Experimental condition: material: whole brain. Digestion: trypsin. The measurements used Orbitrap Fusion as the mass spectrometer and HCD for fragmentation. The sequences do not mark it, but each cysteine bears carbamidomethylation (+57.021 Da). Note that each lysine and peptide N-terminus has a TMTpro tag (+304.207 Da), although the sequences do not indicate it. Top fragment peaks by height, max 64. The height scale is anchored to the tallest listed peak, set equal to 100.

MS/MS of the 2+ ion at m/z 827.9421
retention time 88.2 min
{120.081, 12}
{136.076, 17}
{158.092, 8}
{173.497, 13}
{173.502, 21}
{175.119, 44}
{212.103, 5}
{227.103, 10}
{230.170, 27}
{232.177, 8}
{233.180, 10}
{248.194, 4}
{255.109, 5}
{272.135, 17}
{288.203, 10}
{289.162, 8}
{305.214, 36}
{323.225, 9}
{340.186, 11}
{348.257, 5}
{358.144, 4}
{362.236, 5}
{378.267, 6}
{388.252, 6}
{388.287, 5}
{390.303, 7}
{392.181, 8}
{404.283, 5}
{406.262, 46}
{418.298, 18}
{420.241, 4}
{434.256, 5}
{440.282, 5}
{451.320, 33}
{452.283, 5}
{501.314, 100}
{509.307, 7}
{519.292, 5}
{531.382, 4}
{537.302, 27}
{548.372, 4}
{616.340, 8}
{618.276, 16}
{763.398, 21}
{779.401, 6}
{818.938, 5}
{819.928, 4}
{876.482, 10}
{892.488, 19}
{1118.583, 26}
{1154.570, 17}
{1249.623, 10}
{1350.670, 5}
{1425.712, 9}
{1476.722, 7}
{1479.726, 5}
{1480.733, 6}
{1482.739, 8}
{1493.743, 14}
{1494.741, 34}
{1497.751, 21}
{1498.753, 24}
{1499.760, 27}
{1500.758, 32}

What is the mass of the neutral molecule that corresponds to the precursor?
1653.870 Da, which is the difference m/z − 1.00728 multiplied by 2.

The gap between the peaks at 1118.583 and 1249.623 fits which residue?
Subtraction gives 131.040, which matches the residue mass of methionine (M) (131.040).

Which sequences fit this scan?
- TMPELYDLVNR: 99%

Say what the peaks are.
501.314 is y4; 406.262 is b1; 175.119 is y1; 305.214 is cleaved tag; 537.302 is b2; 1118.583 is y9; 763.398 is b4; 892.488 is y7; 272.135 is y2-NH3; 1154.570 is b7; 136.076 is imm(Y); 618.276 is internal PELYD; 340.186 is internal PEL; 876.482 is b5; 227.103 is internal PE; 1249.623 is y10; 616.340 is y5; 392.181 is internal LYD; 158.092 is y1-NH3; 289.162 is y2; 509.307 is a2; 378.267 is a1; 779.401 is y6; 519.292 is b2-H2O; 818.938 is precursor-H2O^2; 358.144 is internal MPE